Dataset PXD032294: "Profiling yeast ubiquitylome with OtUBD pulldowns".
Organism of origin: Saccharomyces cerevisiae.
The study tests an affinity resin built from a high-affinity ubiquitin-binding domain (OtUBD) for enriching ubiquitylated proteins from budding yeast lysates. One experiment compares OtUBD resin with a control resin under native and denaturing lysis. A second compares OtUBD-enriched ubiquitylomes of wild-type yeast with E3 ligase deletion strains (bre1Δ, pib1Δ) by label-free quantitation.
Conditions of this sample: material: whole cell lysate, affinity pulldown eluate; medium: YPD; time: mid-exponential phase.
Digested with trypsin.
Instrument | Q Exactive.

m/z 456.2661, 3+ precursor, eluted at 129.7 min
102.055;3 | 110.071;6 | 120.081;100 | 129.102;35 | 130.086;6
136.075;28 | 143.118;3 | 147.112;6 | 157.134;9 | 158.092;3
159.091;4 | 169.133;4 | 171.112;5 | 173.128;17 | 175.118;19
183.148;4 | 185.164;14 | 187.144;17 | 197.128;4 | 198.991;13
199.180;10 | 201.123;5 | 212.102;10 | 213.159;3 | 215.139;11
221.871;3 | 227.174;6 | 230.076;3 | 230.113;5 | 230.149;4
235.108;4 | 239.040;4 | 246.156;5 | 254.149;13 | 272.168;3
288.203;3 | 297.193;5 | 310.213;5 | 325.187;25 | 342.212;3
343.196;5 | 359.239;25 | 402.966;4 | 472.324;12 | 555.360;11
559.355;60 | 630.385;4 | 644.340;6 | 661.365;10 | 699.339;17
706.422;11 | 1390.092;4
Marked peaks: y1 175.118 | y2 246.156 | y3 359.239 | y4 472.324 | y5 559.355 | y6 706.422 | b2 230.149 | b6 661.365 | y1-NH3 158.092 | y3-NH3 342.212 | b6-NH3 644.340 | int(SI-CO) 173.128 | int(IL-CO) 199.180 | int(SI) 201.123 | int(IL) 227.174 | int(FS) 235.108 | immonium F 120.081
Rank 1: TKVFNAFSILAR, probability 99%
Modified residues: none
Chemical formula: C64H103N17O16
Explained intensity: 50%
Protein match: Increased sodium tolerance protein 2 (IST2, P38250)
Protein positions: 334-345
Measured neutral mass: 1365.776 Da
Order not fixed by the main ion series: T1-K2, V3-A6